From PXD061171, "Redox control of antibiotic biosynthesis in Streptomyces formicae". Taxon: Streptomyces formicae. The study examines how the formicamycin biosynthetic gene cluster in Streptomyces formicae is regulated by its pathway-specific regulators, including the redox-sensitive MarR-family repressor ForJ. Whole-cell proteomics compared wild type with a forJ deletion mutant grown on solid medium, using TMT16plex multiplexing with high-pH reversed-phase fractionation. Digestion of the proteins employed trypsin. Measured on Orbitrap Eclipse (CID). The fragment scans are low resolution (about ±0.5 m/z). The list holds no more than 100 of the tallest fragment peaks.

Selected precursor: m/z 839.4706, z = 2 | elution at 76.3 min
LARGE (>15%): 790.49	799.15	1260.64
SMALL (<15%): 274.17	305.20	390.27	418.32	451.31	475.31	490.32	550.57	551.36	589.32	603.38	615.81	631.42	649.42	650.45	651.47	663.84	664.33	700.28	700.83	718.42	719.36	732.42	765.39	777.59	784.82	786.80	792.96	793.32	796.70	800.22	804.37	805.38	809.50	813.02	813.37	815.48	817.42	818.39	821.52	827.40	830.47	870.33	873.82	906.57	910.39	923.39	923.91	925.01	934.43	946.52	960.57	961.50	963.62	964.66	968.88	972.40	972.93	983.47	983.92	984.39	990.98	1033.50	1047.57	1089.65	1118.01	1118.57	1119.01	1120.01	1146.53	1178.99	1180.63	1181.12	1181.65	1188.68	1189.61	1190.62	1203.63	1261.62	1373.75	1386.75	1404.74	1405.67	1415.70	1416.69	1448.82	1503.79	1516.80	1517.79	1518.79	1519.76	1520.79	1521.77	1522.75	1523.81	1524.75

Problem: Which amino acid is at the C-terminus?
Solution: That is arginine (R).

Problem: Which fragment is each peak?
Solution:
274.17: y2
418.32: b1
589.32: y5
631.42: b4
718.42: y6
719.36: y6 M+1
732.42: b5
830.47: precursor-H2O++
946.52: y8
960.57: b7
961.50: b7 M+1
1047.57: y9
1089.65: b8
1188.68: b9
1189.61: b9 M+1
1203.63: y11
1260.64: y12
1261.62: y12 M+1
1404.74: b11
1405.67: b11 M+1
1503.79: b12

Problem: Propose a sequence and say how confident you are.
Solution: [TMTpro]-LGGVTLDEVSEVR, high, 99%

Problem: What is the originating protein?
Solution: Ribonuclease Z (rnz, A0A291Q7H9), residues 192 to 204.

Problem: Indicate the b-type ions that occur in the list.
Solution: b1, b4, b5, b7, b8, b9, b11 and b12.

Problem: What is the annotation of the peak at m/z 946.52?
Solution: m/z 946.52, ion y8, the last 8 residues (LDEVSEVR), charge 1+.